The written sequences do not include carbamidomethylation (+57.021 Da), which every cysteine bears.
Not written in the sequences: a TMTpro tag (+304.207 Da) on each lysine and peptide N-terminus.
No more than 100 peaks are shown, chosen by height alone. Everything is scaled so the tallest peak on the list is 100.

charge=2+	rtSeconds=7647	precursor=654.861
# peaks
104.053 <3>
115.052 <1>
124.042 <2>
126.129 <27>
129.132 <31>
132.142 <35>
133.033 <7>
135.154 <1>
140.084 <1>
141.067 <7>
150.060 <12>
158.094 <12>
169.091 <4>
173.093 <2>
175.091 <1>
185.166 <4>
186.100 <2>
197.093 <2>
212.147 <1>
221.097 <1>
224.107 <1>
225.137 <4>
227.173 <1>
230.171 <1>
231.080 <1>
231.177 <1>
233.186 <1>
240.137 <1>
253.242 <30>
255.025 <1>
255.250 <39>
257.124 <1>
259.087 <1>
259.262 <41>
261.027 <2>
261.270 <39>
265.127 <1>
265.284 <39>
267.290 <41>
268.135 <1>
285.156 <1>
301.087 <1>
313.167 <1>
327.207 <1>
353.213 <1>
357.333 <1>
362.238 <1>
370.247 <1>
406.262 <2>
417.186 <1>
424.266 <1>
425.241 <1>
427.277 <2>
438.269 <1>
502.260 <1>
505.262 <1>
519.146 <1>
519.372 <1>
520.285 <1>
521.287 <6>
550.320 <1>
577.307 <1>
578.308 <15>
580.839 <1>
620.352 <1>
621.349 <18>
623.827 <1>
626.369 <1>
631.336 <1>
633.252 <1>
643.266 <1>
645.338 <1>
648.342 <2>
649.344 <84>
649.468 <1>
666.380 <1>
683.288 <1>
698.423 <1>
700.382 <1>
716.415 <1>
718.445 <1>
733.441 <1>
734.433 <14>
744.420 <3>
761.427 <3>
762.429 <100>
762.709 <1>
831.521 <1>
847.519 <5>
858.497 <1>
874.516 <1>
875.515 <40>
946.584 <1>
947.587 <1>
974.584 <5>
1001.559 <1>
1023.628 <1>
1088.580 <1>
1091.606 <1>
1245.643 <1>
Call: TDGALLVNAM
Confidence: 99%
Chemical formula: C50[13C]7H98N12[15N]2O18S
Bonds covered: 9 of 9
Precursor neutral mass: 1307.707 Da
Fragment matches:
| m/z | ion |
|---|---|
| 150.06 | y1 |
| 221.10 | y2 |
| 406.26 | b1 |
| 521.29 | b2 |
| 578.31 | b3 |
| 649.34 | b4 |
| 762.43 | b5 |
| 875.52 | b6 |
| 974.58 | b7 |
| 631.34 | b4-H2O |
| 744.42 | b5-H2O |
| 550.32 | a3 |
| 621.35 | a4 |
| 734.43 | a5 |
| 847.52 | a6 |
| 946.58 | a7 |
| 227.17 | int(LL) |
| 285.16 | int(VNA) |
| 104.05 | M immonium |
| 126.13 | reporter ion |
| 129.13 | reporter ion |
| 132.14 | reporter ion |
| 135.15 | reporter ion |
| 947.59 | a7 isotope |

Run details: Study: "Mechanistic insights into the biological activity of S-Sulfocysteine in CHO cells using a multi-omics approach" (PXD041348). The sample was obtained from Cricetulus griseus. Sample details: run type: fraction series; strain: CHO-K1 GS; material: cells; extract: tryptic peptides, high pH reversed-phase fraction; fraction: fraction 2. Protease for the digest: trypsin. Instrument of acquisition: timsTOF Pro.